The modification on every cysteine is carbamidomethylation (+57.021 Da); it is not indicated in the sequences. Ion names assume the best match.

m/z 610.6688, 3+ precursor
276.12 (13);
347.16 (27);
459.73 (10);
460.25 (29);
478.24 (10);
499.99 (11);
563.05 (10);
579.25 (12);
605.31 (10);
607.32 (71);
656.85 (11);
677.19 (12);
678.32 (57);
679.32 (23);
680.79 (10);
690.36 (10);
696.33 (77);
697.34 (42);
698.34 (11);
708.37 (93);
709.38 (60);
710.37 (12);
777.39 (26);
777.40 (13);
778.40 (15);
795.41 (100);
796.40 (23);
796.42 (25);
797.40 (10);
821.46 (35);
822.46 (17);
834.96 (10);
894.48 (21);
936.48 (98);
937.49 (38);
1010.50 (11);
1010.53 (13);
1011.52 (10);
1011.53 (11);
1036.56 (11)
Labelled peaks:
y2 276.12
y3 347.16
y4 460.25
y5 607.32
y6 708.37
y7 821.46
y8 936.48
b7 696.33
b8 795.41
b9 894.48
y6-H2O 690.36
y8-H2O(2+) 459.73
b7-H2O 678.32
b8-H2O 777.39
b7-H2O 13C 679.32
b7 13C 697.34
b8 13C 796.40
y7 13C 822.46
y8 13C 937.49
Proposed peptide: VPTPDVSVVDLTFLAEK [0.98]
Modified residues: none | Share of listed intensity explained: 73% | Cleavages seen: 9 of 16 | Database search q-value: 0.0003 | Protein: Glyceraldehyde-3-phosphate dehydrogenase (gapC, Q43311) | Residues: 250-266 | Order taken from the database: V1-S7, E16-K17

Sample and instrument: In terms of species, the sample is from Euglena gracilis. The sample was digested using trypsin. Fragment masses are of low resolution, good to about 0.5 m/z.